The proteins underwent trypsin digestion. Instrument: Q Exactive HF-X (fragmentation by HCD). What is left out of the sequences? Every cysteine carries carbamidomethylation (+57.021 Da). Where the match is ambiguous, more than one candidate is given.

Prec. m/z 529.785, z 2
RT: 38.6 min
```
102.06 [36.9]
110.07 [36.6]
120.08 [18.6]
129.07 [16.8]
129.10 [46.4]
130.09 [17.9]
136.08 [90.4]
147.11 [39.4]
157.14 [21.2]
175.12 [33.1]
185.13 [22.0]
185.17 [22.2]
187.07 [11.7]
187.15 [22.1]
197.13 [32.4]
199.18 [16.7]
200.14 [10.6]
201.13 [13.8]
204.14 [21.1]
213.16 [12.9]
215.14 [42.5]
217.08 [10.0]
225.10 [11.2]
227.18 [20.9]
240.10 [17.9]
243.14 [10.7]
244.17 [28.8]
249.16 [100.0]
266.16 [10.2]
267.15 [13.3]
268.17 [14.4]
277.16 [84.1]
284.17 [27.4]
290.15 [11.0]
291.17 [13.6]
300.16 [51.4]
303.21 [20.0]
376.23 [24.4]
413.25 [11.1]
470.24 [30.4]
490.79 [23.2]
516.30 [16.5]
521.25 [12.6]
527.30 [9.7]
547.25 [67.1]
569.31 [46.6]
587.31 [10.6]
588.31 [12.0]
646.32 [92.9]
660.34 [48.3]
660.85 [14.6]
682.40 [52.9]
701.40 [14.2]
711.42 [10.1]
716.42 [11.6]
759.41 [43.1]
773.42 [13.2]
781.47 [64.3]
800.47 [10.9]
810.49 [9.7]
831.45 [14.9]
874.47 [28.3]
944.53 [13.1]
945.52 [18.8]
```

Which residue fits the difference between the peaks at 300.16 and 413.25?
The two peaks differ by 113.09; this matches leucine or isoleucine (L/I), residue mass 113.08.

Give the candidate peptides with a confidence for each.
ADLLVQEDR
Posterior probability: 99%

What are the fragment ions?
y5+ 646.32, y4+ 547.25, b3+ 300.16, y6+ 759.41, imm(E) 102.06, y1+ 175.12, b2+ 187.07, b4+ 413.25, y2+ 290.15

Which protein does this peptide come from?
Bifunctional metallophosphatase/5'-nucleotidase (RAK27_13095, A0AAW9JWC3, Carnobacterium maltaromaticum), residues 501 to 509.

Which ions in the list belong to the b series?
b2, b3 and b4.

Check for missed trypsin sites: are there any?
No.

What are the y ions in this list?
y1, y2, y4, y5 and y6.